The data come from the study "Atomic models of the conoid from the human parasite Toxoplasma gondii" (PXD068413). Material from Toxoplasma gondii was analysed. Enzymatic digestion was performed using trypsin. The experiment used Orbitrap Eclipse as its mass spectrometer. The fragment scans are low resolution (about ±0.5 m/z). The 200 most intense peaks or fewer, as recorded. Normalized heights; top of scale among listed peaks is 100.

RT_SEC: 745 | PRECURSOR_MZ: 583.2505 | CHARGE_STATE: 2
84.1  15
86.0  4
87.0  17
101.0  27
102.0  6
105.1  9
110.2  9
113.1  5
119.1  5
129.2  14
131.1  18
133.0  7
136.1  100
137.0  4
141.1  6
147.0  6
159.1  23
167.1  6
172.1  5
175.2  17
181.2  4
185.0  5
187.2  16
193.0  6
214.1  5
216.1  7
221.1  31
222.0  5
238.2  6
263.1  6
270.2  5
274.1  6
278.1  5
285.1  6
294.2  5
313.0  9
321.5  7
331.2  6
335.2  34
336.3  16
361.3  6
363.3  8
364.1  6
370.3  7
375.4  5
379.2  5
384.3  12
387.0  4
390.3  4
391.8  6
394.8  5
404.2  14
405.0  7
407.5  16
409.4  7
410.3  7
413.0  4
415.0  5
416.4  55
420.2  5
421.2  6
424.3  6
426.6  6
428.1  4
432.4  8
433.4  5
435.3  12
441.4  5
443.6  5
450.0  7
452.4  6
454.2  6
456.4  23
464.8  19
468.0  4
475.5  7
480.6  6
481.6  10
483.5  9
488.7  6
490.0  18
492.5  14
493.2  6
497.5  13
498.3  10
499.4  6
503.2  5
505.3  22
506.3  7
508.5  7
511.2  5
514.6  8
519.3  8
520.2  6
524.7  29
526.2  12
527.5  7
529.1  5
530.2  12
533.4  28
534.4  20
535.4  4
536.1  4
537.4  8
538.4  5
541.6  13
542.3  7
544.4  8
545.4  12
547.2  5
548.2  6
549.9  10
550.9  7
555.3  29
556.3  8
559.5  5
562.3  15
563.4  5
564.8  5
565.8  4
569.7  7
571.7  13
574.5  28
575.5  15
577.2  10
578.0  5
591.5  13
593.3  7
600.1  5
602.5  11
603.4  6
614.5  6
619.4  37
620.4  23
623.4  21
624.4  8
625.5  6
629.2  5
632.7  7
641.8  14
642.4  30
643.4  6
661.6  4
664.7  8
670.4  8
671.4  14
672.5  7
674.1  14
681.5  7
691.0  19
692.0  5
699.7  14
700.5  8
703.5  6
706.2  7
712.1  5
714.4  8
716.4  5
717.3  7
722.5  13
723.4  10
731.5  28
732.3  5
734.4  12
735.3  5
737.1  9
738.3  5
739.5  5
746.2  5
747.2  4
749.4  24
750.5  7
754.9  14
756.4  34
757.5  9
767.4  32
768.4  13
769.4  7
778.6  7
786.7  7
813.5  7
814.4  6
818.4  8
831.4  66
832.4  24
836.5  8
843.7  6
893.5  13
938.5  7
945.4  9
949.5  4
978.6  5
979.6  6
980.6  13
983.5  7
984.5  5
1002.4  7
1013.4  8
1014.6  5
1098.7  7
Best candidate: YGNPDGPGNM[Oxidation]K (confidence 99%)
Modified residues: oxidation on M10
Chemical formula: C48H72N14O18S
Error: -0.5 ppm
Bond coverage: 6 of 10
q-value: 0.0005
From protein: DnaJ family Sec63 protein (TGME49_260630, S8F1F1)
Position in protein: 194-204
Species: Toxoplasma gondii
Precursor neutral mass: 1164.486 Da
Labelled peaks:
* 294.2 = y2
* 562.3 = y5
* 619.4 = y6
* 734.4 = y7
* 831.4 = y8
* 416.4 = y8++
* 945.4 = y9
* 221.1 = b2
* 335.2 = b3
* 547.2 = b5
* 129.2 = y1-H2O
* 716.4 = y7-H2O
* 404.2 = a4
* 519.3 = a5
* 574.5 = precursor-H2O++
* 563.4 = y5 13C
* 735.3 = y7 13C
* 832.4 = y8 13C